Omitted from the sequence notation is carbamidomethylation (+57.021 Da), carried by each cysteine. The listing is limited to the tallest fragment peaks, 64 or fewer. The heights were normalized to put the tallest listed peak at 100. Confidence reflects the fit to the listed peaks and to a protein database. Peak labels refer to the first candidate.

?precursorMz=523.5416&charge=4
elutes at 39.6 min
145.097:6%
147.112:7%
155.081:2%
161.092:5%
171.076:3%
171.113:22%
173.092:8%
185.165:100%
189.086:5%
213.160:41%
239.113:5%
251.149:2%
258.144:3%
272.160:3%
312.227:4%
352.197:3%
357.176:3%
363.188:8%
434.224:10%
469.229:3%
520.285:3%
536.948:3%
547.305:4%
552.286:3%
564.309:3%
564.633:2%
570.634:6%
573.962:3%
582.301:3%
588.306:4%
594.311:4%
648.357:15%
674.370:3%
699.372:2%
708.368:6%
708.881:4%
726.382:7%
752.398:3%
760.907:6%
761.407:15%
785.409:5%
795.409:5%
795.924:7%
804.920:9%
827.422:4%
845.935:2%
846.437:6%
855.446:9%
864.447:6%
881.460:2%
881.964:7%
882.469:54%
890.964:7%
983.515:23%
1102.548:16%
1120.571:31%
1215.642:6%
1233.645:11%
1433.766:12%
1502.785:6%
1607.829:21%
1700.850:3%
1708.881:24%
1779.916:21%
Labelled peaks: 147.112 [y_1 +K] | 363.188 [y_3 +SE] | 434.224 [y_4 +A] | 547.305 [y_5 +L] | 648.357 [y_6 +T] | 785.409 [y_7 +H] | 882.469 [y_8 +P] | 983.515 [y_9 +T] | 1120.571 [y_10 +H] | 1233.645 [y_11 +L] | 1433.766 [y_13 +SL] | 760.907 [y_14 2+ +S] | 1607.829 [y_15 +S] | 1708.881 [y_16 +T] | 1779.916 [y_17 +A] | 213.160 [b_2 +VI] | 312.227 [b_3 +V] | 258.144 [y_2-H2O] | 173.092 [y_3-H2O 2+] | 864.447 [y_8-H2O] | 1102.548 [y_10-H2O] | 552.286 [y_10-NH3 2+] | 1215.642 [y_11-H2O] | 708.881 [y_13-NH3 2+] | 1502.785 [y_14-H2O] | 752.398 [y_14-NH3 2+] | 795.409 [y_15-H2O 2+] | 845.935 [y_16-H2O 2+] | 846.437 [y_16-NH3 2+] | 881.460 [y_17-H2O 2+] | 881.964 [y_17-NH3 2+] | 185.165 [a_2] | 161.092 [internal-TS-CO] | 171.076 [internal-TS-H2O] | 171.113 [internal-VA] | 189.086 [internal-TS] | 239.113 [internal-HT] | 251.149 [internal-LH] | 272.160 [internal-VAT] | 352.197 [internal-LHT] | 520.285 [internal-PHTLA]
Ranked matches:
  VIVATSSSLLHTPHTLASEK	0.99
Mods: none | Explained intensity: 82% | Cleavages seen: 16 of 19 | Protein match: 5-methyltetrahydropteroyltriglutamate--homocysteine S-methyltransferase (SMACR_05345, A0A8S8ZWH3) | Protein's organism: Sordaria macrospora | Order not shown by the fragments: V1-I2, S8-L9, S18-E19

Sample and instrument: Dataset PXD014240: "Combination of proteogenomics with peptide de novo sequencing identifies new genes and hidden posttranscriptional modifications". Sample organism: Sordaria macrospora. The sample: strain: R19027 (wild type); genotype: wild type; genome: PRJNA391581; material: mycelium; time: 7 days; medium: BMM liquid medium; method: trypsin digestion, pH 8. Cleavage enzyme: trypsin.